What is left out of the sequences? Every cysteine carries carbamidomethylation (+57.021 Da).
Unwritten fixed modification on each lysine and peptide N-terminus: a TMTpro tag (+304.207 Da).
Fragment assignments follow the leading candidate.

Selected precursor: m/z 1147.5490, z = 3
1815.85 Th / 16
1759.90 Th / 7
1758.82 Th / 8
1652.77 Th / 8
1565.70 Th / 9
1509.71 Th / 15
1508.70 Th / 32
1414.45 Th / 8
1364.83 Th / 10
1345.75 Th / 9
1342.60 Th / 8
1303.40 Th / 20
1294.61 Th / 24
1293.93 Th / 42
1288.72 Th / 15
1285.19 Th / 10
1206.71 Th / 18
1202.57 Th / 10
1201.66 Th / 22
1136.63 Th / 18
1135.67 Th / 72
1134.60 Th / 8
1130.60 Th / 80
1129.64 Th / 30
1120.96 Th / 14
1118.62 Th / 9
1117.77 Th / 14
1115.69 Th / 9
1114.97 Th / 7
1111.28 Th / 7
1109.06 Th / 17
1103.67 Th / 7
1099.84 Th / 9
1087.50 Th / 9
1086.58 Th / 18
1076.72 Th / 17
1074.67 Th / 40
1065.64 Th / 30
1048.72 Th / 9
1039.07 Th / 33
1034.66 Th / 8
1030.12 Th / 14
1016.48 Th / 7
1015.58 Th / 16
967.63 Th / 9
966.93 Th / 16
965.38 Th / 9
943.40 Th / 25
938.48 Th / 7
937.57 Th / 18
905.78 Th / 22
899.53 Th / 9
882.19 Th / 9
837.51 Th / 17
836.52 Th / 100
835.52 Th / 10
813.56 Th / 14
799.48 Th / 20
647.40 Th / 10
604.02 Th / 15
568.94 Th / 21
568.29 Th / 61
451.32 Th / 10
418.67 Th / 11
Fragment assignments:
451.32	y1 +K
836.52	y4 +PCQ
937.57	y5 +T
1135.67	y7 +PT
568.29	y7++
1206.71	y8 +A
604.02	y8++
1293.93	y9 +S
647.40	y9++
1364.83	y10 +A
813.56	y13++ +GGF
966.93	y16++ +GSY
1048.72	y17++ +Y
1120.96	y19++ +SG
799.48	b4
1015.58	b6 +SE
1086.58	b7 +A
1201.66	b8 +D
1288.72	b9 +S
1345.75	b10 +G
1508.70	b11 +Y
1565.70	b12 +G
1652.77	b13 +S
1815.85	b14 +Y
965.38	b16++ +GG
1039.07	b17++ +F
1074.67	b18++ +A
1303.40	b23++
899.53	b14-H2O++
1030.12	b17-H2O++
1065.64	b18-H2O++
1109.06	b19-H2O++
837.51	y4 M+1
1016.48	b6 M+1
1087.50	b7 M+1
1136.63	y7 M+1
1202.57	b8 M+1
1509.71	b11 M+1
Sequence: MSLYSEADSGYGSYGGFASAPTTPCQK (prob. 0.99)
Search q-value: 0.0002; Source protein: E3 ubiquitin-protein ligase TRIM9 (TRIM9, Q9C026); Precursor neutral mass: 3439.625 Da

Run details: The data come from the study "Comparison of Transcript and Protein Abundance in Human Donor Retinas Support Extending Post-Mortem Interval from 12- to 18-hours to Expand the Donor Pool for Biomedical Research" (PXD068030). The biological source of the sample is Homo sapiens. Conditions of this sample: material: retina (macular punch inferior to fovea); mixed in multiplex: post-mortem interval 12 h and 18 h, 7 donors; fraction: high pH fraction 29% acetonitrile. For digestion, trypsin was used. The measurements used Orbitrap Eclipse as the mass spectrometer and CID for fragmentation. Fragment tolerance: 0.5 m/z.